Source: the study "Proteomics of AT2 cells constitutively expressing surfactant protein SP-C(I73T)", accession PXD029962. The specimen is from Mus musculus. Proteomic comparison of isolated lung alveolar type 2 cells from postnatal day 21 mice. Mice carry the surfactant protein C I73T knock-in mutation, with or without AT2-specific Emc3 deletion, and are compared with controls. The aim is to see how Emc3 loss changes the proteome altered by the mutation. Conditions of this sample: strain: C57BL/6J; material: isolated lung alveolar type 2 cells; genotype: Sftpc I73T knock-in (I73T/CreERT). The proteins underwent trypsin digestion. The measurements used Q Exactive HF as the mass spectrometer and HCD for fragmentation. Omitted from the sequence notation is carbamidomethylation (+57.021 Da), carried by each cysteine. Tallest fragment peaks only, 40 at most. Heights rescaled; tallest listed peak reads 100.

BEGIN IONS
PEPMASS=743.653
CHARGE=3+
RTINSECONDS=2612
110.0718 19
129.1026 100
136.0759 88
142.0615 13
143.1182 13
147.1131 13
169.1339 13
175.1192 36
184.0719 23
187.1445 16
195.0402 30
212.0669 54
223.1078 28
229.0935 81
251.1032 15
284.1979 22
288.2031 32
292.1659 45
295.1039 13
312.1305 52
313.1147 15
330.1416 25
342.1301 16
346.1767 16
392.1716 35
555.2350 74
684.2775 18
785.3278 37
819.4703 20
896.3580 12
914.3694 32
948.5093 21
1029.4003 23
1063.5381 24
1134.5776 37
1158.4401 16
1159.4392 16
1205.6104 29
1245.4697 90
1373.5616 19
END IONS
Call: NNTLSYYKSEDETEYGCR
ID confidence: 0.99
Competing matches: none
Explained intensity: 63% | Bonds covered: 12 of 17 | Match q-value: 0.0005 | Protein match: Ceramide transfer protein (Cert1, Q9EQG9) | Observed mass: 2227.937 Da
Assignments: immonium Y = 136.0759 | y1 = 175.1192 | b2-NH3 = 212.0669 | int(SY-CO) = 223.1078 | b2 = 229.0935 | int(SY) = 251.1032 | int(YK) = 292.1659 | b3-H2O = 312.1305 | b3-NH3 = 313.1147 | b3 = 330.1416 | y3 = 392.1716 | y4 = 555.2350 | y5 = 684.2775 | y6 = 785.3278 | y7-H2O = 896.3580 | y7 = 914.3694 | y8 = 1029.4003 | y9 = 1158.4401 | y9 13C = 1159.4392 | y10 = 1245.4697 | y11 = 1373.5616